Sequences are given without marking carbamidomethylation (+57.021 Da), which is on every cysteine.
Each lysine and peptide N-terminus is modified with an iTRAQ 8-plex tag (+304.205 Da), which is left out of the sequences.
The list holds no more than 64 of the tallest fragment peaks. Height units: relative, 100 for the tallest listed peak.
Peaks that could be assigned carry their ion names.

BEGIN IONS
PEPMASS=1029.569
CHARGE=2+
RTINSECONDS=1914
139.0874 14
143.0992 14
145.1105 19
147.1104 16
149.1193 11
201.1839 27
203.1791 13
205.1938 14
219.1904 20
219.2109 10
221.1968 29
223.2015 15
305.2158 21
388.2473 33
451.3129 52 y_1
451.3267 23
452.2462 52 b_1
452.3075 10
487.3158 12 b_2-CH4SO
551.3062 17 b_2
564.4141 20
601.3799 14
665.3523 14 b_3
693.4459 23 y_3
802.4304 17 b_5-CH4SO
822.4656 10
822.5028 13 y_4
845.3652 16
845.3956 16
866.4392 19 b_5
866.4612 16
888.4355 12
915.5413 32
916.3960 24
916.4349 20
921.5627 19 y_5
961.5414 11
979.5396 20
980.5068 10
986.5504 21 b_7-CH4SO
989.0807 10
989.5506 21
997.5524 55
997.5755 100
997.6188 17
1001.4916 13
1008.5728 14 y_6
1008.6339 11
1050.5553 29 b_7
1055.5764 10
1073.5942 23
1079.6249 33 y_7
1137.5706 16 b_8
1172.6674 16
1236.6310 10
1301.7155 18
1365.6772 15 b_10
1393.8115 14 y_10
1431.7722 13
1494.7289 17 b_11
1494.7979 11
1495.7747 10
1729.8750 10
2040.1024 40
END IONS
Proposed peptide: M[Oxidation]VNSNLASVEELK, 99%
Mods: oxidation on M1; Calculated monoisotopic mass: 2057.1288 Da; Intensity explained: 31%; Bonds covered: 11 of 12; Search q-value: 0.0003; Protein: Pyruvate dehydrogenase E1 component subunit alpha (PDHA1, A0ABI7VXN4); Observed mass: 2057.123 Da

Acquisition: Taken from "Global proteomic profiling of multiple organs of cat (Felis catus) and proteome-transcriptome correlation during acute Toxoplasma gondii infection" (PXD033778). Species: Felis catus. Sample details: time: 7 days post-infection. Digestion of the proteins employed trypsin. The mass spectrometer used for acquisition was TripleTOF 5600.